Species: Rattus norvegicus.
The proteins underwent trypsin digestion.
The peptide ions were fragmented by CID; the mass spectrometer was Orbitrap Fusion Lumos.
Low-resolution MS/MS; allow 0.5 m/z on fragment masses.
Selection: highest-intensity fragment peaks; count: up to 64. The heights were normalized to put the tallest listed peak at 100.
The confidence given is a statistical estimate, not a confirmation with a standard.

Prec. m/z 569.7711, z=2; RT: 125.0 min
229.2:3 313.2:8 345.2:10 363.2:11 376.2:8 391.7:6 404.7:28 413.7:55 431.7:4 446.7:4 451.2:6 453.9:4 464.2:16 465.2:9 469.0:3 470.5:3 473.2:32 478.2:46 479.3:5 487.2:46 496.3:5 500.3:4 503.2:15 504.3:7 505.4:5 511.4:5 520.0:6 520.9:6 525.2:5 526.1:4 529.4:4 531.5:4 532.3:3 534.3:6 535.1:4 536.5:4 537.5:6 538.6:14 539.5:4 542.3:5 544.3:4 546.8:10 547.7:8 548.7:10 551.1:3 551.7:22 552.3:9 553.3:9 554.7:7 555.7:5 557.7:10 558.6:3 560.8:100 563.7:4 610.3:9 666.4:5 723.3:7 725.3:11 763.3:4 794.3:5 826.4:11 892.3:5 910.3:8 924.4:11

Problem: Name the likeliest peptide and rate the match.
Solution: (tmt)-DQHDTFF
Estimated probability: 98%
Other contenders: nothing close

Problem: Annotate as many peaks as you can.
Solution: 313.2 = y2, 666.4 = y5, 794.3 = y6, 345.2 = b1, 473.2 = b2, 610.3 = b3, 725.3 = b4, 363.2 = b4^2+, 826.4 = b5, 413.7 = b5^2+, 487.2 = b6^2+, 478.2 = b6-H2O^2+, 560.8 = precursor-H2O^2+

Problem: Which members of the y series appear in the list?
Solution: y2, y5 and y6.

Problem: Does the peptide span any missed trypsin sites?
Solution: None were missed.